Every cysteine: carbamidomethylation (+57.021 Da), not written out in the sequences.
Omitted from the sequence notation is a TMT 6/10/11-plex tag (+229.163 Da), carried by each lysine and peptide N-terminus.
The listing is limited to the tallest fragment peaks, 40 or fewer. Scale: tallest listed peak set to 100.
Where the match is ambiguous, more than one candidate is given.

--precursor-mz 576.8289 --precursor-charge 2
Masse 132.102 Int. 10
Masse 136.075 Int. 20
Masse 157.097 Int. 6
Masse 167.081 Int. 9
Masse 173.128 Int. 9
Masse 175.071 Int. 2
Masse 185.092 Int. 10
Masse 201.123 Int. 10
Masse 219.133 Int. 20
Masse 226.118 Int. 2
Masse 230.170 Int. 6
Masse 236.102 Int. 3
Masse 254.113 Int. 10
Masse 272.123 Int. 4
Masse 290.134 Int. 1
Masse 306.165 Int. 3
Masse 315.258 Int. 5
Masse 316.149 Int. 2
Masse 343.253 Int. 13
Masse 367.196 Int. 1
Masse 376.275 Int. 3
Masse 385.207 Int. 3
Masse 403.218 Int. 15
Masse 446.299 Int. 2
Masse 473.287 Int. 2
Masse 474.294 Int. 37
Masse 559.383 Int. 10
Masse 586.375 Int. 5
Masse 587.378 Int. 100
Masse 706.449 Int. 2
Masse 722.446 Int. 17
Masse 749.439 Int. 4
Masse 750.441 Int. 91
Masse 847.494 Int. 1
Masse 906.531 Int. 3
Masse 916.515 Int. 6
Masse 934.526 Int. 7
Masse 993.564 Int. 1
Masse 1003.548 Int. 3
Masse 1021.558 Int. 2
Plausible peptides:
  IMLYPSSI - 99%
Modifications: only the fixed ones
Formula: C51[13C]4H90N9[15N]O14S
Calculated monoisotopic mass: 1151.6463 Da
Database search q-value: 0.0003
Species: Chaetomium thermophilum
Precursor neutral mass: 1151.643 Da
Residues the ladder does not order: none
Marked peaks: 132.102 y1 | 219.133 y2 | 306.165 y3 | 403.218 y4 | 343.253 b1 | 474.294 b2 | 587.378 b3 | 750.441 b4 | 847.494 b5 | 934.526 b6 | 1021.558 b7 | 201.123 y2-18 | 385.207 y4-18 | 916.515 b6-18 | 1003.548 b7-18 | 315.258 a1 | 446.299 a2 | 559.383 a3 | 722.446 a4 | 906.531 a6 | 993.564 a7 | 157.097 internal PS-28 | 167.081 internal PS-18 | 175.071 internal SS | 185.092 internal PS | 254.113 internal PSS-18 | 272.123 internal PSS | 136.075 immonium Y | 230.170 intact tag

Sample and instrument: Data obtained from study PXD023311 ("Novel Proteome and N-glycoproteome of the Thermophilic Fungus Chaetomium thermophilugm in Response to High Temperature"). Species of origin: Thermochaetoides thermophila. Sample conditions: strain: CGMCC 3.17990; material: mycelium; medium: CCM medium; time: 3 days growth; temperature: 30, 50 and 55 °C mixed in one TMT set; fraction: 4. Enzyme: trypsin. The instrument was Q Exactive Plus, and the fragmentation method was HCD.